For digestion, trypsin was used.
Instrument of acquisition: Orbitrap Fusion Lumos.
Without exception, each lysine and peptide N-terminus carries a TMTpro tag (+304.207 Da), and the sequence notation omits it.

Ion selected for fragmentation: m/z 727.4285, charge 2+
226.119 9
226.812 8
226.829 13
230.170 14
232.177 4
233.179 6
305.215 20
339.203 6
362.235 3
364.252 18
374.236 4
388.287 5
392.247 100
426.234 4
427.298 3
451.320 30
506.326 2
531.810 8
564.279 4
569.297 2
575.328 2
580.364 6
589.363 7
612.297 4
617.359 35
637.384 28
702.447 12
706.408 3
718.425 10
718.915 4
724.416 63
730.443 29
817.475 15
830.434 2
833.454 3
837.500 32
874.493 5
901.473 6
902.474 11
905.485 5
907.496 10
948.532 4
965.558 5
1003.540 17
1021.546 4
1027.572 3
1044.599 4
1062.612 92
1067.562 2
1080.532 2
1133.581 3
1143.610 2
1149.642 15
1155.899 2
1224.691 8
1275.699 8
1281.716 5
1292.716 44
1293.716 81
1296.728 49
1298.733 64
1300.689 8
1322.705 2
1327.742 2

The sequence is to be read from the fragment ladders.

The precursor's neutral mass is 1452.842 Da, given m/z 727.4285 and charge 2+.

With water plus a proton (19.018) as the starting point, the y ladder from the C-terminus reads:
y1 451.320: +432.302 = K(+304.21)
y2 580.364: +129.044 = E
y3 637.384: +57.020 = G
y4 724.416: +87.032 = S
y5 837.500: +113.084 = L/I
y6 965.558: +128.058 = Q
y7 1062.612: +97.054 = P
Subtracting the last y ion from MH+: 391.24 = S with the terminal +304.21

b-ion ladder, read starting at the N-terminus, from a single proton (1.007):
b1 392.247: +391.240 = S with the terminal +304.21
b3 617.359: +225.112 = a gap that fits P + Q (order open)
b4 730.443: +113.084 = L/I
b5 817.475: +87.032 = S
b6 874.493: +57.018 = G
b7 1003.540: +129.047 = E
Step from the final b ion to the whole peptide (MH+ - H2O): 432.30 = K(+304.21)

The sequence assigned to this spectrum is SPQISGEK, and its computed mass is 1452.843 Da. The steps do not tell L from I, so the letters chosen there are not shown by the ladders.

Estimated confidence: confident, 99%
Ion assignments: b1 392.247 | y7 1062.612 | y4 724.416 | b3 617.359 | y5 837.500 | y1 451.320 | b4 730.443 | y3 637.384 | tag ion 305.215 | a1 364.252 | b7 1003.540 | b5 817.475 | a4 702.447 | precursor-H2O++ 718.425 | internal PQ 226.119 | y7++ 531.810 | a3 589.363 | y2 580.364 | internal PQI 339.203 | y6 965.558 | b6 874.493 | y7-H2O 1044.599 | precursor-NH3++ 718.915 | internal PQISGE 612.297 | y6-NH3 948.532 | internal PQIS 426.234 | y4-H2O 706.408